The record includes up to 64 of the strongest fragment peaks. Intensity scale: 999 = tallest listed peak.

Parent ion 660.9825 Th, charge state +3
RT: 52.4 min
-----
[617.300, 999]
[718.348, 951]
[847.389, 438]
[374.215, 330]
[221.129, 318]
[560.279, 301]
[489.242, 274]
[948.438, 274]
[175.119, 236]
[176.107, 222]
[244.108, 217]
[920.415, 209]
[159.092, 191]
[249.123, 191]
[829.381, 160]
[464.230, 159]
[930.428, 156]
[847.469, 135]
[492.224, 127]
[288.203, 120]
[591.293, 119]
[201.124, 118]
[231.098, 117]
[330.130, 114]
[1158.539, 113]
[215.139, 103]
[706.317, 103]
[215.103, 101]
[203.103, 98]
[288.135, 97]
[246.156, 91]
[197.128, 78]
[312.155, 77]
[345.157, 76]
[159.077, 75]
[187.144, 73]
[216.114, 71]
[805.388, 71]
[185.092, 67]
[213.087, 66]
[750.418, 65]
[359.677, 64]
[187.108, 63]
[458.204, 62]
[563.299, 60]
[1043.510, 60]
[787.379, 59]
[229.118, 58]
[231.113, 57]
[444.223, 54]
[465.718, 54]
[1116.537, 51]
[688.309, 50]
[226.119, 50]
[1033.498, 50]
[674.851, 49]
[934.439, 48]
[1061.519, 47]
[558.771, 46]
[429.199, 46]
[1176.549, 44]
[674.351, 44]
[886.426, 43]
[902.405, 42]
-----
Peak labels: y1 +R (175.119), y2 +A (246.156), y3 +Q (374.215), y4 +D (489.242), y5 +A (560.279), y6 +G (617.300), y7 +T (718.348), y7(2+) (359.677), y8 +E (847.389), y9 +T (948.438), y10 +L (1061.519), y11 +D (1176.549), b2 +FT (249.123), b4 +GW (492.224), b5 +V (591.293), b6 +D (706.317), b7 +V (805.388), b8 +D (920.415), b9 +L (1033.498), y8-H2O (829.381), y9-H2O (930.428), y9-H2O(2+) (465.718), y10-H2O (1043.510), y11-H2O (1158.539), b2-H2O (231.113), b3-H2O (288.135), b6-H2O (688.309), b7-H2O (787.379), b8-H2O (902.405), b10-H2O (1116.537), a2 (221.129), a4 (464.230), a5 (563.299), int(TG) (159.077), int(VD-CO) (187.108), int(LT-CO) (187.144), int(LT-H2O) (197.128), int(DL-CO) (201.124), int(TE-CO) (203.103), int(TE-H2O) (213.087), int(VD) (215.103), int(LT) (215.139), int(GW-CO) (216.114), int(DL) (229.118), int(TE) (231.098), int(GW) (244.108), int(DVD) (330.130), int(TGW) (345.157), int(VDVD) (429.199), int(TGWV) (444.223), int(GWVD) (458.204), imm(W) (159.092)
Proposed peptides:
1) FTGWVDVDLTETGADQAR: almost certain
Elemental formula: C86H129N23O31; Intensity explained: 89%; Protein: 2,3-bisphosphoglycerate-dependent phosphoglycerate mutase (gpmA, Q0KET8); Protein positions: 20-37

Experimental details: In terms of species, the sample is from Cupriavidus necator H16. Experimental condition: strain: H16 (DSM 428); genome: GCA_000009285.2; material: whole cells; setting: chemostat steady state; medium: minimal medium, ammonium limitation (fructose carbon source); dilution rate: 0.25 per hour. The protease here was trypsin. MS2 spectra: HCD, acquired on Q Exactive HF.